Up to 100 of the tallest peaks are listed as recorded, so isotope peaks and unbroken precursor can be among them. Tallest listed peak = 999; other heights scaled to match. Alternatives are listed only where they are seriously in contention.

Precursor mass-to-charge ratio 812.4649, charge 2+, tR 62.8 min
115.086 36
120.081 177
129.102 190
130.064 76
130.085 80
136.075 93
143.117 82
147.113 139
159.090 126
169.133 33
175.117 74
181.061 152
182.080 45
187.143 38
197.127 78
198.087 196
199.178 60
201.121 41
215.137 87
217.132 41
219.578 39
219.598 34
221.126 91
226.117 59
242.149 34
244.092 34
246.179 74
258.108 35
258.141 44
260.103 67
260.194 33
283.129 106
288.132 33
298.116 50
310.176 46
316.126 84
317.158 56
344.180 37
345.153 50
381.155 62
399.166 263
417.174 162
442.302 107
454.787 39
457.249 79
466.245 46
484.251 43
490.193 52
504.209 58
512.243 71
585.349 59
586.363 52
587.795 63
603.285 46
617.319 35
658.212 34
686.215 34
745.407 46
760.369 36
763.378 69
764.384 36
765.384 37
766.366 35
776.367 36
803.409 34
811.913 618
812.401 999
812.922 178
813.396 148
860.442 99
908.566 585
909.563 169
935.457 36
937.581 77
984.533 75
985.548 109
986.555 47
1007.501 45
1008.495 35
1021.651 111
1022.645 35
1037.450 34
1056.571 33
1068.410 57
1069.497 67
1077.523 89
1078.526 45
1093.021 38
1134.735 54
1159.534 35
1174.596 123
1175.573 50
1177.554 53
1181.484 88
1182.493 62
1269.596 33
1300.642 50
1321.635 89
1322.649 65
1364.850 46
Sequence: VC[Carbamidomethyl]TELLPLIKPQGR
Match confidence: secure
Other contenders: n/a
Modifications: carbamidomethylation on C2 | Bond coverage: 7 of 13 | Termini: one end was not made by the enzyme | Order not shown by the fragments: V1-C2, T3-E4, P7-I9, P11-G13
What each peak is: 908.57 = y8, 909.56 = y8 iso1, 1021.65 = y9, 457.25 = y4, 175.12 = y1, 260.10 = b2, 585.35 = y5, 1134.74 = y10, 490.19 = b4, 603.29 = b5, 1364.85 = y12, 454.79 = y8^2

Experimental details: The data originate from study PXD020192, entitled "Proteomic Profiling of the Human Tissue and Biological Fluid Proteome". The sample was taken from Homo sapiens. Experimental condition: material: medulla oblongata; clinical group: normal. Proteolysis: trypsin. Spectra from Q Exactive HF, fragmentation method HCD.